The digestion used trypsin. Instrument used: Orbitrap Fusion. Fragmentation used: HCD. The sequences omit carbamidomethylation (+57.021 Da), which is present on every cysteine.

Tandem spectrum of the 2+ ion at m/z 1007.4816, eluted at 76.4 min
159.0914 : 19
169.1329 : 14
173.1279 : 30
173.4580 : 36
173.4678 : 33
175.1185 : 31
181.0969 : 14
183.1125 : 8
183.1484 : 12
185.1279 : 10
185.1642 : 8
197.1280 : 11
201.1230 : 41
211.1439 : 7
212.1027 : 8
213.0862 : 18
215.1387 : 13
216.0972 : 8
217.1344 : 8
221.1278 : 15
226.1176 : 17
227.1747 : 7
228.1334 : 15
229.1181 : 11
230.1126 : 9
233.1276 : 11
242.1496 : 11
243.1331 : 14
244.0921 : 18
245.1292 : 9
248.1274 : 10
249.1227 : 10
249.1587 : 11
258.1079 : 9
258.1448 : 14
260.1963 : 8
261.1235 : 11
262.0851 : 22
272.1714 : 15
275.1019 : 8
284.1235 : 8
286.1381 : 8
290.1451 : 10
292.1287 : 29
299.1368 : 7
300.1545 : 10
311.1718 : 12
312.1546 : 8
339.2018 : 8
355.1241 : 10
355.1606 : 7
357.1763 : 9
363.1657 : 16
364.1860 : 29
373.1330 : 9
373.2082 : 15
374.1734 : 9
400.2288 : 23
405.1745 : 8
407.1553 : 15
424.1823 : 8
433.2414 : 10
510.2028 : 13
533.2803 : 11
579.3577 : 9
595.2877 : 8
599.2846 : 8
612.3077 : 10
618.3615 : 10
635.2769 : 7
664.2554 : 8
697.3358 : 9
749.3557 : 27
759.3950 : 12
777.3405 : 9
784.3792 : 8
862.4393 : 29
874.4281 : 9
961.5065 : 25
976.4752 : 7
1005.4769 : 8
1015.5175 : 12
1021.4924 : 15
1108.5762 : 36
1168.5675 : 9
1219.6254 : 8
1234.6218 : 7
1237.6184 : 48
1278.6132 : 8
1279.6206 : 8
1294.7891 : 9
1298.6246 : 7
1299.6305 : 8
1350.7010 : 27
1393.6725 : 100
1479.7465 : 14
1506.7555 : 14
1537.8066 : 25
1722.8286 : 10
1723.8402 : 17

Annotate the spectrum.
175.1185 [y1], 272.1714 [y2], 275.1019 [b2-NH3], 292.1287 [b2], 355.1241 [internal-DQE-H2O], 373.1330 [internal-DQE], 407.1553 [b3], 533.2803 [y4], 664.2554 [b5], 749.3557 [y6], 777.3405 [b6], 862.4393 [y7], 961.5065 [y8], 1108.5762 [y9], 1237.6184 [y10], 1350.7010 [y11], 1479.7465 [y12], 1722.8286 [y14], 1723.8402 [y14 M+1]

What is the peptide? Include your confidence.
{"YQDQEIEFVISEFNPR": "99%"}

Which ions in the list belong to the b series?
b2, b3, b5 and b6.

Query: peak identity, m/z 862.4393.
m/z 862.4393 represents y7, namely the last 7 residues (ISEFNPR), charge 1+.